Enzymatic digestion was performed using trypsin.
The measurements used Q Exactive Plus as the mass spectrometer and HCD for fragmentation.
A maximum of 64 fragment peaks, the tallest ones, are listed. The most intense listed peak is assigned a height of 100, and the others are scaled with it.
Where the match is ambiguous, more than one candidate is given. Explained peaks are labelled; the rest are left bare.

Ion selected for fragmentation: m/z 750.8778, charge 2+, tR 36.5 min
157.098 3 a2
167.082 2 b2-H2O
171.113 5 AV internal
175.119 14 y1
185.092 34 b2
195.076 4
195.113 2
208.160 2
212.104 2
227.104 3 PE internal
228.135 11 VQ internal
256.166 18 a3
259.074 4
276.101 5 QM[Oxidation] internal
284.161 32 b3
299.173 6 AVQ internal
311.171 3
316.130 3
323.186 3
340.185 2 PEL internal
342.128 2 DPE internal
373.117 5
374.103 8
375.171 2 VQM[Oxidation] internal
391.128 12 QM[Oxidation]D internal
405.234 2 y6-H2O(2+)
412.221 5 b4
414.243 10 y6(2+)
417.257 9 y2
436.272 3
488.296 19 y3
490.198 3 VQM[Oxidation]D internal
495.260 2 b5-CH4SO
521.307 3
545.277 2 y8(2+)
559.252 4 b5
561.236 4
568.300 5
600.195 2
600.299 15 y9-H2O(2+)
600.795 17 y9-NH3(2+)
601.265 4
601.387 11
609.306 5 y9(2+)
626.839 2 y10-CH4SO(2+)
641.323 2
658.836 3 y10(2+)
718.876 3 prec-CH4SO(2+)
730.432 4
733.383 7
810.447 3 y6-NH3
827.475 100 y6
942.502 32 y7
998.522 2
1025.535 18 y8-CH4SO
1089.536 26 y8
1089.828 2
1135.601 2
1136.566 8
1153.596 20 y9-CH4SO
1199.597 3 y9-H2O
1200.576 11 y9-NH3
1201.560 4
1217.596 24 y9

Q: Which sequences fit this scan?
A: [Acetyl]-AAVQM[Oxidation]DPELAK[GG]R 99%

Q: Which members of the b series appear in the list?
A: b2, b3, b4 and b5.